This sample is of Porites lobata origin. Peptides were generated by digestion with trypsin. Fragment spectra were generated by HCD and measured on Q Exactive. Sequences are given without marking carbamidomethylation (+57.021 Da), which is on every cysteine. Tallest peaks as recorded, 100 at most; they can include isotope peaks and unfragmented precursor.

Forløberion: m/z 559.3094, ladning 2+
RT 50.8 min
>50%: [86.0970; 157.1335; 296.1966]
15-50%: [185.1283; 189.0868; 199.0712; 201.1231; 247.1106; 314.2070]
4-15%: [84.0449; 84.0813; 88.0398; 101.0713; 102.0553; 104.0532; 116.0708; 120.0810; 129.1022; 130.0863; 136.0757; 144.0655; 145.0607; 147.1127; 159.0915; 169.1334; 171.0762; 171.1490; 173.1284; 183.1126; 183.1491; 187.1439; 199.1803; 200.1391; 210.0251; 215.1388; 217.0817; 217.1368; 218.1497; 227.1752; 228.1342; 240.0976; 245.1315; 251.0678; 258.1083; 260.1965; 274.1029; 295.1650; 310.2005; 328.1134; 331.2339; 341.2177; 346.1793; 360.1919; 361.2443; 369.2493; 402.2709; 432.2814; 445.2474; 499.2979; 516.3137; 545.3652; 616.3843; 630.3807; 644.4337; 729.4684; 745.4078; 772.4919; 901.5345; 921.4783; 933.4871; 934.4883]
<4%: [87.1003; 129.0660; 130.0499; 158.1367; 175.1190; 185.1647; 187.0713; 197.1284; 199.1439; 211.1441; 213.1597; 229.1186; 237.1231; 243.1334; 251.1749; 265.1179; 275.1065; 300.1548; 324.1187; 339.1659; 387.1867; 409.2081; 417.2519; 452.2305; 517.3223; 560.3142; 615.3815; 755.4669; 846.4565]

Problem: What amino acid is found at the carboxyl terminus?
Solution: Lysine [K].

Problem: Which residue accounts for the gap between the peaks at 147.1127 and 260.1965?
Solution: Subtraction gives 113.0838, which matches the residue mass of leucine or isoleucine (L/I) (113.0841).

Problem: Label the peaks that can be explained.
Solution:
147.11 → y1 +K
260.20 → y2 +L
361.24 → y3 +T
432.28 → y4 +A
545.37 → y5 +I
644.43 → y6 +V
772.49 → y7 +Q
901.53 → y8 +E
217.08 → b2 +DT
129.10 → y1-H2O
130.09 → y1-NH3
314.21 → y6-NH3(2+)
755.47 → y7-NH3
199.07 → b2-H2O
328.11 → b3-H2O
88.04 → a1
189.09 → a2
341.22 → QVI internal
84.04 → immonium E-H2O
84.08 → immonium K-NH3
86.10 → immonium L/I
101.07 → immonium Q
102.06 → immonium E
87.10 → immonium L/I isotope

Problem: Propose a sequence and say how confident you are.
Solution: DTEQVIATLK
Probability correct: 99%

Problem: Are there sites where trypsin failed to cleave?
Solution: No missed sites.

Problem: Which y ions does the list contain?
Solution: y1, y2, y3, y4, y5, y6, y7 and y8.